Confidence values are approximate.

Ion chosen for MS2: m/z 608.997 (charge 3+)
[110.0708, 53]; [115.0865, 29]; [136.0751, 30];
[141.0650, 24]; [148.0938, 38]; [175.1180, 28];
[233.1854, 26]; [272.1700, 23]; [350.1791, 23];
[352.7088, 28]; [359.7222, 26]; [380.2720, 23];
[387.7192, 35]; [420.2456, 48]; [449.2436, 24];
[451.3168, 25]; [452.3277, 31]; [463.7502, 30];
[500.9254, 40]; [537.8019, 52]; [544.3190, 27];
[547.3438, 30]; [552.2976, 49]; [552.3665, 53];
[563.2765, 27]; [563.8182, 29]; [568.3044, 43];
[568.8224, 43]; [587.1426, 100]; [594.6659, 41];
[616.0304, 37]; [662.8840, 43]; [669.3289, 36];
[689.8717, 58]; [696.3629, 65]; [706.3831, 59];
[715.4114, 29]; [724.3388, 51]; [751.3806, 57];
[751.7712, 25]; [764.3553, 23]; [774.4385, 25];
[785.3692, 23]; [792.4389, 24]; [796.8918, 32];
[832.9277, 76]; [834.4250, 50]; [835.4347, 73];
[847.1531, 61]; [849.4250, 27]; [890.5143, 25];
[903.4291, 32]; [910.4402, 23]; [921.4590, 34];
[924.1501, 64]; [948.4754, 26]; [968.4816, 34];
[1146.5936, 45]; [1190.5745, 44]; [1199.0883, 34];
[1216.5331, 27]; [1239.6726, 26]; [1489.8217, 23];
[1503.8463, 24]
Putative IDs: {"[TMTpro]-ELASSLAYEERPR": "99%"}
Mods: a TMTpro tag on the N-terminus
Calculated mass: 1823.9702 Da
Cleavages seen: 6 of 12
Protein match: Leucine zipper putative tumor suppressor 1 (LZTS1, Q9Y250)
Organism: Homo sapiens
Neutral mass: 1823.969 Da
Residues the ladder does not order: A3-S5, L6-A7, Y8-R11
Annotated peaks: 696.36 [y12++], 1190.57 [y10-NH3], 669.33 [y5-NH3], 903.43 [y7-NH3], 136.08 [immonium Y], 547.34 [b2], 175.12 [y1], 849.43 [y6], 792.44 [b5], 272.17 [y2]

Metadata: The sample was sourced from Homo sapiens. Conditions of this sample: run type: fraction series; material: spinal cord tissue; extract: high-pH reversed-phase peptide fraction; fraction: 62. Digestion of the proteins employed trypsin. Spectra were acquired by HCD fragmentation; the instrument was Orbitrap Astral.